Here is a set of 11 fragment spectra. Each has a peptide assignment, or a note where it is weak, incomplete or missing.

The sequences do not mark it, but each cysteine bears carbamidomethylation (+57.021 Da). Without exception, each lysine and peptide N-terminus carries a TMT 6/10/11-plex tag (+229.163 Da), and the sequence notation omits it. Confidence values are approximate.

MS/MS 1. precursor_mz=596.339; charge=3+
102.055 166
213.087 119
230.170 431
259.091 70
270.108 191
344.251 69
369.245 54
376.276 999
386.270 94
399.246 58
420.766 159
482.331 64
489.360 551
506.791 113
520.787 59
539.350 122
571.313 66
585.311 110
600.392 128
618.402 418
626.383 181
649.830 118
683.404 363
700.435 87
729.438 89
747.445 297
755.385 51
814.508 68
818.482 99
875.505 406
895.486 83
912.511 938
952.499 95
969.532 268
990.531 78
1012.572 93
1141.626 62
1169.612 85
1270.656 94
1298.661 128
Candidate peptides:
#1 RLGSGPDGAEEIK 99%
Calculated monoisotopic mass: 1785.9991 Da
Ions assigned:
102.06 immonium E
213.09 internal-PD
230.17 whole tag
259.09 internal-EE
270.11 internal-GPD
376.28 y1
386.27 b1
399.25 b6++
482.33 b2-NH3
489.36 y2
520.79 b9++
539.35 b3-NH3
585.31 b10++
600.39 y3-H2O
618.40 y3
626.38 b4-NH3
649.83 b11++
683.40 b5-NH3
700.44 b5
729.44 y4-H2O
747.45 y4
818.48 y5
875.51 y6
895.49 b7-NH3
912.51 b7
952.50 b8-NH3
969.53 b8
990.53 y7
1169.61 b10
1270.66 y11-H2O
1298.66 b11

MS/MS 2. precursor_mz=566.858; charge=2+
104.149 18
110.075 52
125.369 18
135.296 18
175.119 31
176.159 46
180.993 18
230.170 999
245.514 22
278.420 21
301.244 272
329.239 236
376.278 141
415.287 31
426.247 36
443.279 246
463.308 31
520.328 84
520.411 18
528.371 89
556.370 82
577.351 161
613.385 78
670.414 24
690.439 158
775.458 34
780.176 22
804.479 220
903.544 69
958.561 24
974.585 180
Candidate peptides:
#1 VNLGGSK 99%
Calculated monoisotopic mass: 1131.7018 Da
Ions assigned:
230.17 whole tag
301.24 a1
329.24 b1
376.28 y1
415.29 a2
426.25 b2-NH3
443.28 b2
463.31 y2
520.33 y3
528.37 a3
556.37 b3
577.35 y4
613.39 b4
670.41 b5
690.44 y5
804.48 y6

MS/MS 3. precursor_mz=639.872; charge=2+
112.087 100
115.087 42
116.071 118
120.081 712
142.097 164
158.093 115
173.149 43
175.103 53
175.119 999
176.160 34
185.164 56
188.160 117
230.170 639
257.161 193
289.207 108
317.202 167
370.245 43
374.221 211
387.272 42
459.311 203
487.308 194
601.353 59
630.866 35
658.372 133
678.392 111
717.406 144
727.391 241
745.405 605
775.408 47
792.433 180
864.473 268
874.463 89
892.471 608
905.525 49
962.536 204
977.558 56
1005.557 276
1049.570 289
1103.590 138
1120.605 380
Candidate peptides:
#1 SGINGSFLVR 99%
Calculated monoisotopic mass: 1277.7295 Da
Ions assigned:
112.09 immonium R-NH3
120.08 immonium F
158.09 y1-NH3
175.12 y1
230.17 whole tag
257.16 y2-NH3
289.21 a1
317.20 b1
370.25 y3-NH3
374.22 b2
387.27 y3
459.31 a3
487.31 b3
601.35 b4
630.87 prec-H2O++
658.37 b5
678.39 y6
717.41 a6
727.39 b6-H2O
745.41 b6
775.41 y7-NH3
792.43 y7
864.47 a7
874.46 b7-H2O
892.47 b7
905.53 y8
962.54 y9
977.56 a8
1005.56 b8

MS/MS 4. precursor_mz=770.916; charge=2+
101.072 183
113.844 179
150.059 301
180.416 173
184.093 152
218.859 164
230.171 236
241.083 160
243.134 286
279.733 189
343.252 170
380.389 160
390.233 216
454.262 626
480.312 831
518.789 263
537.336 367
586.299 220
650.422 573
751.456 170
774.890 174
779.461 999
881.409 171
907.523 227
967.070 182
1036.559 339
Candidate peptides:
#1 IHGLEQELELM 99%
Calculated monoisotopic mass: 1539.8170 Da
Ions assigned:
101.07 immonium Q
150.06 y1
230.17 whole tag
243.13 internal-LE
343.25 b1
390.23 b5++
454.26 b6++
480.31 b2
518.79 b7++
537.34 b3
650.42 b4
779.46 b5
907.52 b6
1036.56 b7

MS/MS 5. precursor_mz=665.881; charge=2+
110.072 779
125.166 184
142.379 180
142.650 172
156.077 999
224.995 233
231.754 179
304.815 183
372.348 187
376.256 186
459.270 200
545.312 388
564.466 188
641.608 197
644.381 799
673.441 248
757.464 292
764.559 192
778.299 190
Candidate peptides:
#1 SEVVILFSAH 70%
#2 something unlisted 30%
Ions assigned:
110.07 immonium H
156.08 y1
545.31 b3
644.38 b4
757.46 b5

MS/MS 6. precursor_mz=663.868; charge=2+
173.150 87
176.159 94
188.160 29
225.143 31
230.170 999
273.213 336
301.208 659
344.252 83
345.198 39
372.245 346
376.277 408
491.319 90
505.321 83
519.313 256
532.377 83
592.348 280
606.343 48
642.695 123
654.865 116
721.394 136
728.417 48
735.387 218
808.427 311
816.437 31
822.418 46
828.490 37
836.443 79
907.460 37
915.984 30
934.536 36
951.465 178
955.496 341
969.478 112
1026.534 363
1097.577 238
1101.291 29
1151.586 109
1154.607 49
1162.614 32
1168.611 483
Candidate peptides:
#1 AAFSESEK 99%
Calculated monoisotopic mass: 1325.7233 Da
Ions assigned:
230.17 whole tag
273.21 a1
301.21 b1
344.25 a2
372.25 b2
376.28 y1
491.32 a3
505.32 y2
519.31 b3
592.35 y3
606.34 b4
654.87 prec-H2O++
721.39 y4
735.39 b5
808.43 y5
822.42 b6
951.47 b7
955.50 y6
1026.53 y7

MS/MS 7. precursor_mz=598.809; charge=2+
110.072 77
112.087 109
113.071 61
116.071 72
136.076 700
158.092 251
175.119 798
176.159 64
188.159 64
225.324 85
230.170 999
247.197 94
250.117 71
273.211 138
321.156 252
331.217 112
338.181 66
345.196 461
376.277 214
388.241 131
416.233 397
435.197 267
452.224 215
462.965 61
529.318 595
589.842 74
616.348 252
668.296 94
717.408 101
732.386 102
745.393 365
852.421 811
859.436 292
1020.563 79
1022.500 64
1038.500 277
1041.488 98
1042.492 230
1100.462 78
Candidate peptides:
#1 DAISENYR 99%
Calculated monoisotopic mass: 1195.6036 Da
Ions assigned:
112.09 immonium R-NH3
136.08 immonium Y
158.09 y1-NH3
175.12 y1
230.17 whole tag
321.16 y2-NH3
338.18 y2
345.20 b1
388.24 a2
416.23 b2
435.20 y3-NH3
452.22 y3
529.32 b3
616.35 b4
668.30 y5
745.39 b5
852.42 y7
859.44 b6
1022.50 b7

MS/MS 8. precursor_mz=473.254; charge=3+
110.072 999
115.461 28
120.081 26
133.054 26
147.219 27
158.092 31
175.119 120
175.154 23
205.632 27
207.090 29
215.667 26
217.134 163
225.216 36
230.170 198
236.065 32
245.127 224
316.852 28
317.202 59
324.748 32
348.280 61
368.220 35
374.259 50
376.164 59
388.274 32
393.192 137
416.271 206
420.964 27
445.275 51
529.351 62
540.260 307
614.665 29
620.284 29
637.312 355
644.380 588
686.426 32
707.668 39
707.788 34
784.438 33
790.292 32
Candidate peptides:
#1 SVLDHPFMSR 99%
Calculated monoisotopic mass: 1416.7387 Da
Ions assigned:
110.07 immonium H
120.08 immonium F
158.09 y1-NH3
175.12 y1
230.17 whole tag
245.13 y2-NH3
317.20 b1
376.16 y3-NH3
388.27 a2
393.19 y3
416.27 b2
529.35 b3
540.26 y4
620.28 y5-NH3
637.31 y5
644.38 b4

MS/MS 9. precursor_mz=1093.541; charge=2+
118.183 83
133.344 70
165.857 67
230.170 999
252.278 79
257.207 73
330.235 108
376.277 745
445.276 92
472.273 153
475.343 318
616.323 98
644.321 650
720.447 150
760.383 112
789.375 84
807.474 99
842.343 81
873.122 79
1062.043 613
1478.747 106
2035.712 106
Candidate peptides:
#1 GANGDGSM(ox)SQTQSGSTVK 90%
Calculated monoisotopic mass: 2185.0687 Da
Ions assigned:
230.17 whole tag
330.24 a2
376.28 y1
472.27 b3
475.34 y2
616.32 a5
644.32 b5
720.45 y5
807.47 y6

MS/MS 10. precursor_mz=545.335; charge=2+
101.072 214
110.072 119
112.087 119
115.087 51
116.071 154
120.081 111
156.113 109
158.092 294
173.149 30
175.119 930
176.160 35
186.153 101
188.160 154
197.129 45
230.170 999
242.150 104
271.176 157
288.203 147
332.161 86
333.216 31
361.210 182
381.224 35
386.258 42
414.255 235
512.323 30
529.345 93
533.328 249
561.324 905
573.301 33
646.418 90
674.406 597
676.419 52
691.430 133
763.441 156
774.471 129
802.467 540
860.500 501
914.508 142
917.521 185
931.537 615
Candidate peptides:
#1 PSFLQLR 99%
Calculated monoisotopic mass: 1088.6545 Da
Ions assigned:
101.07 immonium Q
112.09 immonium R-NH3
120.08 immonium F
158.09 y1-NH3
175.12 y1
230.17 whole tag
242.15 internal-LQ
271.18 y2-NH3
288.20 y2
386.26 a2
414.26 b2
512.32 y4-NH3
529.35 y4
533.33 a3
561.32 b3
674.41 b4
676.42 y5
763.44 y6
774.47 a5
802.47 b5

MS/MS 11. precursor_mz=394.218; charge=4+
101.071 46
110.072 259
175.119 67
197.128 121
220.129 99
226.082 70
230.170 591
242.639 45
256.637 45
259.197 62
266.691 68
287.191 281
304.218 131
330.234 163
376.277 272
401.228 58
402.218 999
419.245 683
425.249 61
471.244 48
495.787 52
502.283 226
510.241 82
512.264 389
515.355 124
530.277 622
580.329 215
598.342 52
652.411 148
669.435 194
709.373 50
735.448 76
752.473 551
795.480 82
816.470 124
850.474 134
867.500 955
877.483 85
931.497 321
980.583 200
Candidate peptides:
#1 GDQIDM(ox)HRK 99%
Calculated monoisotopic mass: 1572.8448 Da
Ions assigned:
101.07 immonium Q
110.07 immonium H
230.17 whole tag
259.20 a1
266.69 y2++
287.19 b1
376.28 y1
402.22 b2
502.28 a3
512.26 b3-H2O
515.36 y2-NH3
530.28 b3
652.41 y3-NH3
669.44 y3
752.47 y4-CH4SO
816.47 y4
867.50 y5-CH4SO
931.50 y5
980.58 y6-CH4SO

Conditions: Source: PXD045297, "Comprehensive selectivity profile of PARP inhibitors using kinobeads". The sample was sourced from Homo sapiens. Enzymatic digestion was performed using trypsin.